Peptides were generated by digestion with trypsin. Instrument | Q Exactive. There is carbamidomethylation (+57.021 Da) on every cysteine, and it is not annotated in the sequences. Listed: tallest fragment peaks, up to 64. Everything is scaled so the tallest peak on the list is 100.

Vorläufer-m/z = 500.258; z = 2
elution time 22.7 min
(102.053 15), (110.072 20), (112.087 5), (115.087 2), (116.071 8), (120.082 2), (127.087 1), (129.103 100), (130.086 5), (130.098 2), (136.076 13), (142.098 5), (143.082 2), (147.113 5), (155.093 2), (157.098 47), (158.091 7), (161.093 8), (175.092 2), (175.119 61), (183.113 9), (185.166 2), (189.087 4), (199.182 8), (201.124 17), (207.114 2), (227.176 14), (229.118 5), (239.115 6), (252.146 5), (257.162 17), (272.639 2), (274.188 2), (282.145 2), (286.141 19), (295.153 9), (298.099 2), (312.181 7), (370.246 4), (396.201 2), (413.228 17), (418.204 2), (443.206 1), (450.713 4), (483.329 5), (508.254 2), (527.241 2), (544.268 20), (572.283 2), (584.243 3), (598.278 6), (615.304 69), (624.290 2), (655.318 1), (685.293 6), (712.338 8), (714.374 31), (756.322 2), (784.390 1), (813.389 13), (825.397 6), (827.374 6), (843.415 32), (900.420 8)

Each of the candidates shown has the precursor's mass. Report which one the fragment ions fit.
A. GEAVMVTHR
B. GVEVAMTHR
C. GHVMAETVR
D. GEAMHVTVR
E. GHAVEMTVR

GVEVAMTHR, option B. Per candidate, the matched b and y ions number 4 for A, 11 for B, 3 for C, 3 for D and 3 for E.

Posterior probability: 99%
Assigned peaks: 175.119 y1 +R, 312.181 y2 +H, 413.228 y3 +T, 544.268 y4 +M, 272.639 y4²⁺, 615.304 y5 +A, 714.374 y6 +V, 843.415 y7 +E, 157.098 b2 +GV, 286.141 b3 +E, 825.397 b8, 158.091 y1-NH3, 295.153 y2-NH3, 396.201 y3-NH3, 527.241 y4-NH3, 598.278 y5-NH3, 129.103 a2, 201.124 int(VE-CO), 229.118 int(VE), 239.115 int(TH), 110.072 immonium H, 112.087 immonium R-NH3